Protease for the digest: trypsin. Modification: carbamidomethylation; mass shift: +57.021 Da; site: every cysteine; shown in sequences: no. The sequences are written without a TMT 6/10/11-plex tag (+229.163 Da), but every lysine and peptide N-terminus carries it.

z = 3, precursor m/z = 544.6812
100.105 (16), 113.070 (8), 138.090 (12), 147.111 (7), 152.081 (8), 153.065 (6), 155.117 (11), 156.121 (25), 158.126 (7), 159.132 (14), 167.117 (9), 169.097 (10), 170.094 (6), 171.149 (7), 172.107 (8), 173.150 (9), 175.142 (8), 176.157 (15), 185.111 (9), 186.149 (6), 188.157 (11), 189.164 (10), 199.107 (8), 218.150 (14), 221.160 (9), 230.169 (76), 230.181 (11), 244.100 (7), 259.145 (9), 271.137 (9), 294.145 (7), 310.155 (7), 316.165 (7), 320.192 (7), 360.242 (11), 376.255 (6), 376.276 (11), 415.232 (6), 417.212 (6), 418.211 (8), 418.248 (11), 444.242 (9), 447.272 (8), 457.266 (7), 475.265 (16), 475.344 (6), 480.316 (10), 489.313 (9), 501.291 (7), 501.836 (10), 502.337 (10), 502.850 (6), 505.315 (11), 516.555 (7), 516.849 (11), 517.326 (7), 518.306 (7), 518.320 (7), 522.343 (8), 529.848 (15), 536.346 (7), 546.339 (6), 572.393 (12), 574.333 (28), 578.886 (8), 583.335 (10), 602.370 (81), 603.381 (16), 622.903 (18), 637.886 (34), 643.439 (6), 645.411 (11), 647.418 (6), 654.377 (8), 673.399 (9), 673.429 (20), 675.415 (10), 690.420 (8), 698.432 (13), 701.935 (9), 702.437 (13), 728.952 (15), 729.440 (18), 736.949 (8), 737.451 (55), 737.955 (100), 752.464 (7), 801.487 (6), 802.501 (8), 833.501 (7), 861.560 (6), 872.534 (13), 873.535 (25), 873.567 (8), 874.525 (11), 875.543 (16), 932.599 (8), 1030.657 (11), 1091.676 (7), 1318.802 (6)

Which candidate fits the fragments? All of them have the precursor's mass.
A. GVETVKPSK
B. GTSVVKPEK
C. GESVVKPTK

Result: B, GTSVVKPEK.

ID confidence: 99%
Assigned peaks: y3 (602.37), tag ion (230.17), b4 (574.33), y8^2 (673.43), y7^2 (622.90), b3 (475.27), y5^2 (529.85), y2 (505.32), y1 (376.28), a5 (645.41), b6 (1030.66), a2 (360.24), y4^2 (480.32), b5 (673.40), a3 (447.27), b3-H2O (457.27), a4 (546.34)